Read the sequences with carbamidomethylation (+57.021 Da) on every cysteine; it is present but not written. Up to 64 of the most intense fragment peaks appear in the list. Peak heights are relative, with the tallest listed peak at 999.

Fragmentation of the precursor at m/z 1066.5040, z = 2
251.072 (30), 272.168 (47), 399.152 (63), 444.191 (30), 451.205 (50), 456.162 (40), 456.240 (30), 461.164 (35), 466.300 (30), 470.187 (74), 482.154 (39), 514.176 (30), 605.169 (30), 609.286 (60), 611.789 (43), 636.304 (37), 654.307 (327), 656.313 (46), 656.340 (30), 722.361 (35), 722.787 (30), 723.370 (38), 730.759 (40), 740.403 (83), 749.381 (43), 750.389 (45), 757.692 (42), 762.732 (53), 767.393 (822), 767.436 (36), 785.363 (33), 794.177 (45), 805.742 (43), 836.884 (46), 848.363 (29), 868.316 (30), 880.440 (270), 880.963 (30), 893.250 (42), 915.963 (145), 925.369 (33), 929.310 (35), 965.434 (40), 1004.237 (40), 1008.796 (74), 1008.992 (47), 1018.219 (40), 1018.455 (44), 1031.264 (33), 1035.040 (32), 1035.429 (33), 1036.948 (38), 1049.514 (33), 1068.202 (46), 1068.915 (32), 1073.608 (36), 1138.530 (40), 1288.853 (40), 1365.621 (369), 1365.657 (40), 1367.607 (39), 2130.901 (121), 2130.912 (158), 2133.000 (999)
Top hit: DGEAPALIPMMEQENYPVK
Confidence in the match: 90%
Other contenders: none close
Chemical formula: C93H146N22O31S2; Precursor error: -1.5 ppm; Intensity explained: 39%; Bonds covered: 7 of 18; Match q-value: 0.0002; Neutral mass: 2130.993 Da
Ions assigned: b5+ (470.187) | b7-H2O+ (636.304) | b7+ (654.307) | y6+ (749.381) | b8+ (767.393) | y15++ (880.440) | y16++ (915.963) | y18++ (1008.992) | y11+ (1365.621)

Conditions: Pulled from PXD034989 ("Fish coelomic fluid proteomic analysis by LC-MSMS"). Proteolytic enzyme: trypsin. Measured on timsTOF Pro.